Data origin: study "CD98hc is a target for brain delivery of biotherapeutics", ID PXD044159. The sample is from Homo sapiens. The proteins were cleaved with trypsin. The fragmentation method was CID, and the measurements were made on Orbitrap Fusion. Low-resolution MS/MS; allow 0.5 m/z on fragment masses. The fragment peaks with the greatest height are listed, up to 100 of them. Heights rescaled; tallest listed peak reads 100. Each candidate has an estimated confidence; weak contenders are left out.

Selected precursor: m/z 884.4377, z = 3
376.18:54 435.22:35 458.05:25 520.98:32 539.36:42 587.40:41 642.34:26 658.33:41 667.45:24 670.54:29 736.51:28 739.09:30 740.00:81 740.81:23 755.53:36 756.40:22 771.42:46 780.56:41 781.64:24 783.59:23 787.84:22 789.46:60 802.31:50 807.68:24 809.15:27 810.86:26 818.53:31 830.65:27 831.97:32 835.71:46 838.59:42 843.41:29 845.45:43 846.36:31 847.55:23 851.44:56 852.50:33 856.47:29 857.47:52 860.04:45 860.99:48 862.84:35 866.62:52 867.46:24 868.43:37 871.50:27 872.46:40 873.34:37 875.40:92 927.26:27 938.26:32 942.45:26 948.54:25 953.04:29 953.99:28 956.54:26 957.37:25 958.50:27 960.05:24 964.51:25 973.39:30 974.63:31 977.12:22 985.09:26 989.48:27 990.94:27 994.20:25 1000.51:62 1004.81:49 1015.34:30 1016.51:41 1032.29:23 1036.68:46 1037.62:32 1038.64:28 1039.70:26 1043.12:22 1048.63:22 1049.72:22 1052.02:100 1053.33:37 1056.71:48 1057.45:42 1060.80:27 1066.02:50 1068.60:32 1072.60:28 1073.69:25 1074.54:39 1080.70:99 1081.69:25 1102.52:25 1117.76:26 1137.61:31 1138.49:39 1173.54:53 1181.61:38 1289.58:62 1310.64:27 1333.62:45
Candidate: SQYGLPEDAIVYC(+57.02)NFNQLYK(+229.16)
Confidence: fairly high
Formula: C118[13C]4H180N27[15N]O36S
Precursor error: -1.0 ppm
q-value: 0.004
Organism: Homo sapiens
Neutral mass: 2650.291 Da
Order not fixed by the main ion series: S1-L5, P6-I10, Y12-N16
Identified fragments: 376.18: y1+; 539.36: y2+; 587.40: b11++; 740.00: b13-H2O++ or y9++; 780.56: y4+; 781.64: y4+ 13C; 789.46: y10++; 1000.51: b17++; 1052.02: y15++; 1057.45: b18++; 1074.54: b10+; 1138.49: b19++; 1173.54: b11+